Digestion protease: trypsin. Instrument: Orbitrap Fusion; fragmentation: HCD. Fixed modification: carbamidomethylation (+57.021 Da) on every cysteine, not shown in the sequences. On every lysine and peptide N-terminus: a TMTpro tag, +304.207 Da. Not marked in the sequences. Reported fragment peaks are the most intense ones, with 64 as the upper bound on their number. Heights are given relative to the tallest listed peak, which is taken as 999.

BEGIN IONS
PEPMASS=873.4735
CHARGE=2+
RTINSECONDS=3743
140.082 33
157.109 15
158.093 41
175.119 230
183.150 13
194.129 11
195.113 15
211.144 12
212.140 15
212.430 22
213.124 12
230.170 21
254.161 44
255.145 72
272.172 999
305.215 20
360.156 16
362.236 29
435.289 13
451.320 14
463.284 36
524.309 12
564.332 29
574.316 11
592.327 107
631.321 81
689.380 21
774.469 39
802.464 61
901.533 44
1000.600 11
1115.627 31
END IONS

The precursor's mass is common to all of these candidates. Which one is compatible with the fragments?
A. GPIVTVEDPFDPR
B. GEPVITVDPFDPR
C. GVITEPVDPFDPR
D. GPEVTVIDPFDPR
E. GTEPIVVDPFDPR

Answer: E

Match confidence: secure, 99%
Annotation: 157.109 y1-H2O | 158.093 y1-NH3 | 175.119 y1 | 183.150 PI-CO internal | 211.144 PI internal | 254.161 y2-H2O | 255.145 y2-NH3 | 272.172 y2 | 305.215 whole tag | 360.156 DPF internal | 362.236 b1 | 435.289 a2 | 463.284 b2 | 524.309 PIVVD internal | 564.332 a3 | 574.316 b3-H2O | 592.327 b3 | 631.321 y5 | 689.380 b4 | 774.469 a5 | 802.464 b5 | 901.533 b6 | 1000.600 b7 | 1115.627 b8